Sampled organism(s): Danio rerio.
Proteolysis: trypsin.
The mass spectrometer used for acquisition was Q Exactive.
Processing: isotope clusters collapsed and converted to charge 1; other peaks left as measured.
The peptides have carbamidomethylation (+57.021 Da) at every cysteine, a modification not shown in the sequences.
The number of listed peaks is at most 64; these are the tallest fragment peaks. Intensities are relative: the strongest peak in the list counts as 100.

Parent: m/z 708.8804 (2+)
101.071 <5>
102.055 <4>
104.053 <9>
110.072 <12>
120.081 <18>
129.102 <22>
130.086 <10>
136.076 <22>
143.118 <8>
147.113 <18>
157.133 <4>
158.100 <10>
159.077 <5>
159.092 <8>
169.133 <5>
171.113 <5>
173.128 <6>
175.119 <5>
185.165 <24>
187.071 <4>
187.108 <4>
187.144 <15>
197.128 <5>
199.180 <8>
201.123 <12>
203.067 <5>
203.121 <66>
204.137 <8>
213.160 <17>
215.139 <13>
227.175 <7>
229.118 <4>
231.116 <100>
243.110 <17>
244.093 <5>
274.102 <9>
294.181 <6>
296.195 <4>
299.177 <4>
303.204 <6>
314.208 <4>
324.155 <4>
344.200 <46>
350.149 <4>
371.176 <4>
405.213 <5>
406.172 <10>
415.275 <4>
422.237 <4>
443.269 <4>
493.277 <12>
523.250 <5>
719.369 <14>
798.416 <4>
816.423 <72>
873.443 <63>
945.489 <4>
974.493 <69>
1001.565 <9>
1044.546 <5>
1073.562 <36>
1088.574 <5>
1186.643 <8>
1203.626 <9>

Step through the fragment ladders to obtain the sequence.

Precursor neutral mass is 1415.746 Da (m/z 708.8804, charge state 2+).

Start at 19.018 (water plus a proton) and follow the y series from the C-terminus:
y1 147.113: +128.095 = K
y2 294.181: +147.068 = F
y3 422.237: +128.056 = Q
y4 493.277: +71.040 = A
y6 719.369: +226.092 = a gap that may be E + P (this step gives no order)
y7 816.423: +97.054 = P
y8 873.443: +57.020 = G
y9 974.493: +101.050 = T
y10 1073.562: +99.069 = V
y11 1186.643: +113.081 = L/I
Remainder from the last y ion to MH+: 230.11 = a gap that may be M + V (this step gives no order)

For the b series, read from the N-terminus and start from a proton (1.007):
b2 231.116: +230.109 = a gap that may be E + T, or M + V (this step gives no order)
b3 344.200: +113.084 = L/I
b4 443.269: +99.069 = V

That gives [gap 230.109]LVTGP[gap 226.092]AQFK; these steps do not settle the rest. Read L as L or I.

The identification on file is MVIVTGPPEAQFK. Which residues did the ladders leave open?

MV accounts for the 230.109 gap (calc. 230.109).
PE accounts for the 226.092 gap (calc. 226.095).
Peptide mass: 1415.748 Da (calculated).

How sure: 99%
Peak annotations:
ion	m/z
b2	231.116
y7	816.423
y9	974.493
a2	203.121
y8	873.443
b3	344.200
y10	1073.562
VI-CO internal	185.165
y1-H2O	129.102
immonium F	120.081
y1	147.113
VI internal	213.160
y6	719.369
y4	493.277
VT internal	201.123
y1-NH3	130.086
immonium M	104.053
y11	1186.643
y2	294.181
VT-CO internal	173.128
immonium Q	101.071
TG internal	159.077
PPEAQ internal	523.250
y3-NH3	405.213
y3	422.237
b4	443.269
IVT-H2O internal	296.195
a4	415.275
IVT internal	314.208
PPE internal	324.155
y7-H2O	798.416
immonium E	102.055